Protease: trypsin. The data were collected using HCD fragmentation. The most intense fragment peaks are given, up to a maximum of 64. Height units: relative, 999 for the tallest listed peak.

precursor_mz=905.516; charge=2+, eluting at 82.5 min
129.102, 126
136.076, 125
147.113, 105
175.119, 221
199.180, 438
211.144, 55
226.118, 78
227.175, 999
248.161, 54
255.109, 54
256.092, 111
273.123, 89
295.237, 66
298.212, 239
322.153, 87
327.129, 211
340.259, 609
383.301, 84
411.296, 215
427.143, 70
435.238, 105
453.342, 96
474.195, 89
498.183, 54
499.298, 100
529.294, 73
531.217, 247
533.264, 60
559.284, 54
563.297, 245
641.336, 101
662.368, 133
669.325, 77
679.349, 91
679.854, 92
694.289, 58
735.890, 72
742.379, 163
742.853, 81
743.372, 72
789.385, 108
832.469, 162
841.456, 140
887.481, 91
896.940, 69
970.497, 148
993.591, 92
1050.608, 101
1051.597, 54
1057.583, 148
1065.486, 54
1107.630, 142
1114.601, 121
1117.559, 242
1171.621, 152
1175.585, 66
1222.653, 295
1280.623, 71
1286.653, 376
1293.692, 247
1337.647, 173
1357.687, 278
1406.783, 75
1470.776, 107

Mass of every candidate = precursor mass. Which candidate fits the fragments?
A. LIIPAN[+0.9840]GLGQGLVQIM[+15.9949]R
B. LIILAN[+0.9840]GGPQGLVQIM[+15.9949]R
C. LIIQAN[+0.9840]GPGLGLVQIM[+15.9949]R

B = LIILAN[+0.9840]GGPQGLVQIM[+15.9949]R.

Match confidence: near certain
Peaks accounted for: 175.119 [y1], 199.180 [a2], 226.118 [int. PQ], 227.175 [b2], 298.212 [int. ILA], 322.153 [y2], 327.129 [int. N[+0.9840]GGP], 340.259 [b3], 411.296 [int. IILA], 435.238 [y3], 453.342 [b4], 499.298 [y4-64], 529.294 [y9^2+], 563.297 [y4], 662.368 [y5], 679.349 [y13^2+], 679.854 [y13^2+ 13C], 735.890 [y14^2+], 832.469 [y7], 1050.608 [y10-64], 1057.583 [y9], 1107.630 [y11-64], 1114.601 [y10], 1171.621 [y11], 1222.653 [y12-64], 1286.653 [y12], 1293.692 [y13-64], 1357.687 [y13], 1470.776 [y14]